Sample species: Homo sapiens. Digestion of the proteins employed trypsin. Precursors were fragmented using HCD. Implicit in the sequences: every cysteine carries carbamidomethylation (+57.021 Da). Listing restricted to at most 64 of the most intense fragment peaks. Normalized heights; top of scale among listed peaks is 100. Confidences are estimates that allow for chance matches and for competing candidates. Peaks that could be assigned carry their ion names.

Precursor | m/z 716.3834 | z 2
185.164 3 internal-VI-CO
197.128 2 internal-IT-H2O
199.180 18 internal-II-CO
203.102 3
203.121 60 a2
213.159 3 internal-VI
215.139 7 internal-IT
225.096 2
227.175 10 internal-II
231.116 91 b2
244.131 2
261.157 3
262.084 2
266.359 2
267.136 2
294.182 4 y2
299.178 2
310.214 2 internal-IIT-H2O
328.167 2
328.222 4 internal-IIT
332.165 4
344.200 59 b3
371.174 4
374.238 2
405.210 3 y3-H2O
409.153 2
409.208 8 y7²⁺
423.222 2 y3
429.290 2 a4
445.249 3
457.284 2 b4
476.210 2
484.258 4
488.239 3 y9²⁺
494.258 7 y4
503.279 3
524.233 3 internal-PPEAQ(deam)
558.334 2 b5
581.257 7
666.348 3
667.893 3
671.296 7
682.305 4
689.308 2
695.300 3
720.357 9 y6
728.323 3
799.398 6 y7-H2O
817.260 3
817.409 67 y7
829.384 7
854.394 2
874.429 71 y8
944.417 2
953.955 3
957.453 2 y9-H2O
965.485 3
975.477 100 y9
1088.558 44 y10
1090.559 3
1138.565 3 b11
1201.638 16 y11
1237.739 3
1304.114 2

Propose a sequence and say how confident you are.
MVIITGPPEAQ(deam)FK, 0.99

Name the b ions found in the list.
b2, b3, b4, b5 and b11.